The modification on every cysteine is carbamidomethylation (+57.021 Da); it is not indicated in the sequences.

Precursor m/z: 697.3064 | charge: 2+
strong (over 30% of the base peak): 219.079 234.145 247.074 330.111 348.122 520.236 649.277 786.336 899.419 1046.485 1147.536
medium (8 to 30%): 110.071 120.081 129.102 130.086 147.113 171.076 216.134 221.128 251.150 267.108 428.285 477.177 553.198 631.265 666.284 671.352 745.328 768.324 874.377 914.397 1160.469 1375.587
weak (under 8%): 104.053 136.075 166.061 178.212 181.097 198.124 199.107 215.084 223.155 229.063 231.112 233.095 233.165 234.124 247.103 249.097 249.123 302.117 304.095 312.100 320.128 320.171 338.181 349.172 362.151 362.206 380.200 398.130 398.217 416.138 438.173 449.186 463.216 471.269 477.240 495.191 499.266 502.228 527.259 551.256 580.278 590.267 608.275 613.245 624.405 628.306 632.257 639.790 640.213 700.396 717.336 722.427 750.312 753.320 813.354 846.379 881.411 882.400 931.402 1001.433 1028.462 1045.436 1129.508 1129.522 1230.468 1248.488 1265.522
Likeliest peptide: DMTFLHEGNDSK
Posterior probability: 0.99
Theoretical neutral mass: 1392.5980 Da
Intensity explained: 79%
Bond coverage: 11 of 11
Stretches of unproven order: none
Fragment ions: 786.336 = y7, 219.079 = a2, 234.145 = y2, 899.419 = y8, 330.111 = b3-H2O, 649.277 = y6, 1046.485 = y9, 348.122 = b3, 520.236 = y5, 247.074 = b2, 1147.536 = y10, 129.102 = y1-H2O, 477.177 = b4-H2O, 147.113 = y1, 768.324 = y7-H2O, 1160.469 = b10, 251.150 = int(LH), 110.071 = imm(H), 745.328 = b6, 130.086 = y1-NH3, 631.265 = y6-H2O, 221.128 = int(TF-CO), 874.377 = b7, 216.134 = y2-H2O, 120.081 = imm(F), 267.108 = int(HE), 249.123 = int(TF), 349.172 = y3, 1045.436 = b9, 495.191 = b4, 1129.522 = y10-H2O, 639.790 = y11(2+), 717.336 = a6, 881.411 = y8-H2O, 632.257 = y6-NH3, 527.259 = int(FLHE), 398.217 = int(FLH), 438.173 = int(HEGN), 882.400 = y8-NH3, 608.275 = b5, 223.155 = int(LH-CO), 463.216 = y4, 499.266 = int(TFLH), 320.128 = a3, 104.053 = imm(M), 233.095 = int(MT), 362.206 = int(TFL), 231.112 = int(TF-H2O), 580.278 = a5, 502.228 = y5-H2O, 416.138 = int(EGND), 846.379 = a7, 249.097 = int(HE-H2O), 215.084 = int(MT-H2O), 590.267 = b5-H2O, 229.063 = b2-H2O, 1230.468 = b11-NH3, 931.402 = b8

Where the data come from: Conditions of this sample: material: cells. Protease for the digest: trypsin. Instrument for these spectra: Orbitrap Fusion Lumos.